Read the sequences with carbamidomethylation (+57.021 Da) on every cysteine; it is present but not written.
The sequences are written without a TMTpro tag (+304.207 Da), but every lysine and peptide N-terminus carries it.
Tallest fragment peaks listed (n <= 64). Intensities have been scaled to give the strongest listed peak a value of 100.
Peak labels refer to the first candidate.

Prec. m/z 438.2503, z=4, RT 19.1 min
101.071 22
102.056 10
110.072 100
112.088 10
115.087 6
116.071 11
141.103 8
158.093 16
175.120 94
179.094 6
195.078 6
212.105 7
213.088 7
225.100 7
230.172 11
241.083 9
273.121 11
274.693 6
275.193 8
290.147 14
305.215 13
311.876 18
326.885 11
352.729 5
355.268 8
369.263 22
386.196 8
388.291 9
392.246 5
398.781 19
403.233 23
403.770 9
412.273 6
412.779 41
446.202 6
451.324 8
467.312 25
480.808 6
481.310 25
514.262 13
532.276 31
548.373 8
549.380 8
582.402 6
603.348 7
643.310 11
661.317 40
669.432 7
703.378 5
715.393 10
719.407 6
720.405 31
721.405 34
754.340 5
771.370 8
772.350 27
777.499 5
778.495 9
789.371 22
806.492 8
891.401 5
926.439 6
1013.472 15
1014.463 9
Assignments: 175.120 is y1 +R, 290.147 is y2 +D, 403.233 is y3 +L, 532.276 is y4 +E, 661.317 is y5 +E, 789.371 is y6 +Q, 926.439 is y7 +H, 1013.472 is y8 +S, 369.263 is b1++ +K, 412.779 is b2++ +S, 481.310 is b3++ +H, 158.093 is y1-NH3, 273.121 is y2-NH3, 514.262 is y4-H2O, 643.310 is y5-H2O, 771.370 is y6-H2O, 772.350 is y6-NH3, 403.770 is b2-H2O++, 225.100 is internal SH, 101.071 is immonium Q, 102.056 is immonium E, 110.072 is immonium H, 112.088 is immonium R-NH3, 305.215 is whole tag
Best hit: KSHQEELDR [0.99]
Chemical formula: C62[13C]14H126N18[15N]4O24
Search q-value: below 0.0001
Source protein: FK506-binding protein 15 (Fkbp15, Q6P9Q6)
Order not shown by the fragments: none

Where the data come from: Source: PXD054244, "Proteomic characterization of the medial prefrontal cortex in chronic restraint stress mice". Sample species: Mus musculus. Sample details: material: medial prefrontal cortex. Digested with trypsin. Recorded on Orbitrap Fusion Lumos.